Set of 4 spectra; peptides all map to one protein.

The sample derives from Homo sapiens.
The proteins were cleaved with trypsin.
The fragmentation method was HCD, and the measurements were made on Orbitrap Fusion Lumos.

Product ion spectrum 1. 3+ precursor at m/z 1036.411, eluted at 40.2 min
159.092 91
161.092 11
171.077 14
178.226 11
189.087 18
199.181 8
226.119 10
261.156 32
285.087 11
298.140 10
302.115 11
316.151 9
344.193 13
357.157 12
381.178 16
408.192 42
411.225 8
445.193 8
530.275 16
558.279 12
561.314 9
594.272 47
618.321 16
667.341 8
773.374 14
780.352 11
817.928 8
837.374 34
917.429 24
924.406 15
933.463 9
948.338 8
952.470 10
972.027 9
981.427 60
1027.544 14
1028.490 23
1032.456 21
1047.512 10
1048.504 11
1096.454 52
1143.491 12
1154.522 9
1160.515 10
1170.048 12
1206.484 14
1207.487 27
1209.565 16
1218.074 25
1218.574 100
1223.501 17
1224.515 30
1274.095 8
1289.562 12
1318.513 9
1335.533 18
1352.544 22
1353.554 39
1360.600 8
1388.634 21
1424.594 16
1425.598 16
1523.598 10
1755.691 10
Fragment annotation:
261.156  y2
408.192  y3
594.272  y4
780.352  y5
837.374  y6
924.406  y7
981.427  y8
1096.454  y9
1224.515  y10
1353.554  y11
1424.594  y12
1755.691  y15
189.087  b2
948.338  b8
1223.501  b10
1352.544  b11
1523.598  b13
344.193  y3-CH4SO
530.275  y4-CH4SO
773.374  y6-CH4SO
917.429  y8-CH4SO
1032.456  y9-CH4SO
1160.515  y10-CH4SO
1207.487  y10-NH3
1289.562  y11-CH4SO
1360.600  y12-CH4SO
171.077  b2-H2O
357.157  b3-H2O
1206.484  b10-NH3
161.092  a2
302.115  internal WD
159.092  imm(W)
1425.598  y12 isotope
Call: STWDNDNDKFEGNC[Carbamidomethyl]AEQDGSGWWM[Oxidation]NK
Reliability: high

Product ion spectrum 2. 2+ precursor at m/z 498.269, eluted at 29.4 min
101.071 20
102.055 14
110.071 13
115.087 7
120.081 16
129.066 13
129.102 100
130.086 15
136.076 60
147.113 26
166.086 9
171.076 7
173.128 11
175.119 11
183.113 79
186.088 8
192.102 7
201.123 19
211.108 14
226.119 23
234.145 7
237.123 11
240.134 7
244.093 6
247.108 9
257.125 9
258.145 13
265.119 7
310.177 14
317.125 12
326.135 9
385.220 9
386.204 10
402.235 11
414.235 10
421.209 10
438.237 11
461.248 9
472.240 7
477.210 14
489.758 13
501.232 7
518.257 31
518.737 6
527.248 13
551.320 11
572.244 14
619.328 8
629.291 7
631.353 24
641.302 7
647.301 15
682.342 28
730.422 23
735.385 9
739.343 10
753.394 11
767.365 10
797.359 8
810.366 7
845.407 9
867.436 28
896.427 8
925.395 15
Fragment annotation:
147.113  y1
310.177  y2
438.237  y3
551.320  y4
753.394  y5
867.436  y6
129.102  y1-H2O
130.086  y1-NH3
421.209  y3-NH3
226.119  b2-NH3
489.758  p-NH3++
101.071  imm(Q)
136.076  imm(Y)
Call: KNW[Oxidation]IQYK
Reliability: fairly high

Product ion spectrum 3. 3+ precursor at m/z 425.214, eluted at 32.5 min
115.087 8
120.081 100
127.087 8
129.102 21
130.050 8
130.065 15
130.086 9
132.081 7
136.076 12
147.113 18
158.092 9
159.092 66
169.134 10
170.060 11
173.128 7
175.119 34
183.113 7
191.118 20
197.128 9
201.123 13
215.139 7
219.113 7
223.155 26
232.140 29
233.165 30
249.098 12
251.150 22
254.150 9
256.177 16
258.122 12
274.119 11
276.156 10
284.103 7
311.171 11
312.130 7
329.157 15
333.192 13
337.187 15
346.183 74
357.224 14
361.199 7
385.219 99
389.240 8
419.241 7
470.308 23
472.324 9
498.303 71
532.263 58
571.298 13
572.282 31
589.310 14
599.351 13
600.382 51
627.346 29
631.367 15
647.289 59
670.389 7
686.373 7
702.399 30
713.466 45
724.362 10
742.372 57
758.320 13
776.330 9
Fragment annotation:
175.119  y1
232.140  y2
346.183  y3
532.263  y4
647.289  y5
776.330  y6
256.177  b2
385.219  b3
498.303  b4
627.346  b5
742.372  b6
158.092  y1-NH3
329.157  y3-NH3
258.122  y4-NH3++
758.320  y6-H2O
120.081  b2-NH3++
724.362  b6-H2O
357.224  a3
470.308  a4
599.351  a5
159.092  imm(W)
Call: RVELEDWNGR
Reliability: high

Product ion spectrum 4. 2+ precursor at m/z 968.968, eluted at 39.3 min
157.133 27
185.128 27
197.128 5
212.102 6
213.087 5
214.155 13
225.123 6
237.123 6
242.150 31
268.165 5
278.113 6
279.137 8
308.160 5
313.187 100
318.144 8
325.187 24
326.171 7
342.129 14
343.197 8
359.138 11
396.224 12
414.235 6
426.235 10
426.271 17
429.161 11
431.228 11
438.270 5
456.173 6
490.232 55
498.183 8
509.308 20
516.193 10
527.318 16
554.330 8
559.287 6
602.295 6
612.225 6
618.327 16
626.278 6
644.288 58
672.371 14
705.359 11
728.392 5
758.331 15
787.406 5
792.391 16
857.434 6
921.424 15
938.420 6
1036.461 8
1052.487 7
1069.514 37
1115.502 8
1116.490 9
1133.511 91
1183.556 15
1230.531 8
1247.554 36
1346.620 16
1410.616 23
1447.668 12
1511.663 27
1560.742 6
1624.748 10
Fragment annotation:
279.137  y2
490.232  y4
618.327  y5
705.359  y6
792.391  y7
1036.461  y9
1133.511  y10
1247.554  y11
1410.616  y12
1511.663  y13
1624.748  y14
185.128  b2
313.187  b3
426.271  b4
527.318  b5
426.235  y4-CH4SO
554.330  y5-CH4SO
728.392  y7-CH4SO
857.434  y8-CH4SO
1069.514  y10-CH4SO
1115.502  y10-H2O
1116.490  y10-NH3
1183.556  y11-CH4SO
1230.531  y11-NH3
1346.620  y12-CH4SO
1447.668  y13-CH4SO
1560.742  y14-CH4SO
509.308  b5-H2O
672.371  b6-H2O
157.133  a2
212.102  internal NP
213.087  internal PD
214.155  internal IQ-CO
242.150  internal IQ
278.113  internal YN
325.187  internal QLT-H2O
342.129  internal PDE
343.197  internal QLT
359.138  internal PNM[Oxidation]
429.161  internal PDES
456.173  internal NPDE
516.193  internal PDESS
644.288  internal PDESSK
Call: AIQLTYNPDESSKPNM[Oxidation]I
Reliability: fairly high

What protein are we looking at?
Fibrinogen gamma chain (FGG, P02679).

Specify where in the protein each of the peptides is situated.
AIQLTYNPDESSKPNMI (89-105), KNWIQYK (232-238), RVELEDWNGR (273-282), STWDNDNDKFEGNCAEQDGSGWWMNK (339-364).

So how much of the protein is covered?
Sequence coverage: 60/453 residues, 13%.